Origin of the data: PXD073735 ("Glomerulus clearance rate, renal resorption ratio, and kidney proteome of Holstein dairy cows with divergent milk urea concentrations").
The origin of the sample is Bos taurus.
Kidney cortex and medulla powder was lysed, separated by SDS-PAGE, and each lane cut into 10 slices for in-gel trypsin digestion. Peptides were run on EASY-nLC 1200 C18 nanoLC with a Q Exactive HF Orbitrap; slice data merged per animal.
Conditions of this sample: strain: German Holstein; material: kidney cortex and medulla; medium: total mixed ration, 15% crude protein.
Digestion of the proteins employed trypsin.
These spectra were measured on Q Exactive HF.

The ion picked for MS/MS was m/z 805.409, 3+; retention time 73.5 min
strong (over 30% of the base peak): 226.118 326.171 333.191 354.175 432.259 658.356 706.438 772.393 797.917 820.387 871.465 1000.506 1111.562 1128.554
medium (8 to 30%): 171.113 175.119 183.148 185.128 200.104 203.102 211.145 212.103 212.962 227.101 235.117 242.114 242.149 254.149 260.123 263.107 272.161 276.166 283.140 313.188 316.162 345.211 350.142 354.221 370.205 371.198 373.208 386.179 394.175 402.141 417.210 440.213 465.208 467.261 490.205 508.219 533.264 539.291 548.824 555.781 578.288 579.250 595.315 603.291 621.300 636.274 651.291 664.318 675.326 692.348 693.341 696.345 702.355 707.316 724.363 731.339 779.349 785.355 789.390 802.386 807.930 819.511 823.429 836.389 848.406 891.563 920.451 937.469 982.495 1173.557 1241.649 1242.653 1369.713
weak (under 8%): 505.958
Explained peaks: b2 = 185.128, internal AQ = 200.104, internal NP = 212.103, internal QP = 226.118, internal PE = 227.101, internal LQ = 242.149, b3-H2O = 254.149, b3 = 272.161, internal PQG = 283.140, internal ALQ = 313.188, y2-NH3 = 316.162, internal PEV = 326.171, y2 = 333.191, internal QPQ = 354.175, internal QGAL = 370.205, internal WAQ = 386.179, b4-H2O = 417.210, y3 = 432.259, internal EVNP = 440.213, internal PQGAL = 467.261, internal ASYW = 508.219, y9-H2O++ = 555.781, internal PQGALQ = 595.315, b5-H2O = 603.291, b5 = 621.300, y5 = 658.356, b6 = 692.348, y6 = 772.393, y14-NH3++ = 789.390, y14++ = 797.917, b7-H2O = 802.386, b7 = 820.387, y7 = 871.465, y8-H2O = 982.495, y8 = 1000.506, y9 = 1128.554, b11 = 1173.557, y10 = 1241.649, y10 isotope = 1242.653, y12 = 1369.713
Likeliest peptide: LASYWAQPQGALQEVNPEVWK [almost certain]
Theoretical neutral mass: 2413.2066 Da; Protein: Acylglycerol kinase, mitochondrial (AGK, A6QR07); Organism: Bos taurus; Precursor neutral mass: 2413.205 Da; Residues the ladder does not order: L1-A2, Y4-W5, P8-Q9, G10-A11, P17-E18, W20-K21